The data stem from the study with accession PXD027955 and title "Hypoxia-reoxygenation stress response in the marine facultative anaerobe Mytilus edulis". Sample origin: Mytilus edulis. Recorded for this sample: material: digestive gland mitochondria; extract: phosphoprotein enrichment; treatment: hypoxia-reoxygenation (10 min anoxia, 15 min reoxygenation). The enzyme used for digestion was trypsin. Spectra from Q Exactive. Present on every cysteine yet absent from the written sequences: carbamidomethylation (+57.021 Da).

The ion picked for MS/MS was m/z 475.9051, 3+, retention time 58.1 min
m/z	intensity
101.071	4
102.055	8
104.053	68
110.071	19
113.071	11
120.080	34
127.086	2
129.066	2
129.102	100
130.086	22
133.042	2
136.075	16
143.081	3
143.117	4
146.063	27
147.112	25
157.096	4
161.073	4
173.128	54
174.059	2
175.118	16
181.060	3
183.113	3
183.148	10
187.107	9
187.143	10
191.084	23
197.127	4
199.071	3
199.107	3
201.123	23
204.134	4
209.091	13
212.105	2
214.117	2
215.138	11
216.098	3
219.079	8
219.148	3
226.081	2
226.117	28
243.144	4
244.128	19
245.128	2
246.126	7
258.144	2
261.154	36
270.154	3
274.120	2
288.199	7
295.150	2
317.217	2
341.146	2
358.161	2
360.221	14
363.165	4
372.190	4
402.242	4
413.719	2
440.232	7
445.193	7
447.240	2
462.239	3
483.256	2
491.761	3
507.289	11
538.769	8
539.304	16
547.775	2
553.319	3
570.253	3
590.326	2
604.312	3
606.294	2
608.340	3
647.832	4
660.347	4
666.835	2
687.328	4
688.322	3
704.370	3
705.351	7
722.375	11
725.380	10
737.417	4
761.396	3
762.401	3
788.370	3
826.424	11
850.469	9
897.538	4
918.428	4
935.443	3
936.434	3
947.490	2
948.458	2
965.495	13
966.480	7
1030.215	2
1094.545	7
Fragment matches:
- y1 +K, 147.112
- y2 +N, 261.154
- y3 +V, 360.221
- y4 +F, 507.289
- y5 +T, 608.340
- y6 +N, 722.375
- y7 +K, 850.469
- y8 +D, 965.495
- y8(2+), 483.256
- y9 +E, 1094.545
- y9(2+), 547.775
- y10(2+) +L, 604.312
- y11(2+) +S, 647.832
- b2 +MS, 219.079
- y1-H2O, 129.102
- y1-NH3, 130.086
- y2-H2O, 243.144
- y2-NH3, 244.128
- y5-H2O, 590.326
- y6-H2O, 704.370
- y6-NH3, 705.351
- y8-H2O, 947.490
- y8-NH3, 948.458
- y9-H2O(2+), 538.769
- a2, 191.084
- internal LED, 358.161
- internal NTF, 363.165
- internal SLED, 445.193
- E immonium, 102.055
- M immonium, 104.053
- F immonium, 120.080
Candidates: {"MSLEDKNTFVNK": "99%"}
Elemental formula: C61H100N16O21S
Calculated mass: 1424.6970 Da
Mass error: -2.4 ppm
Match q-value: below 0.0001
Measured neutral mass: 1424.693 Da
Order taken from the database: none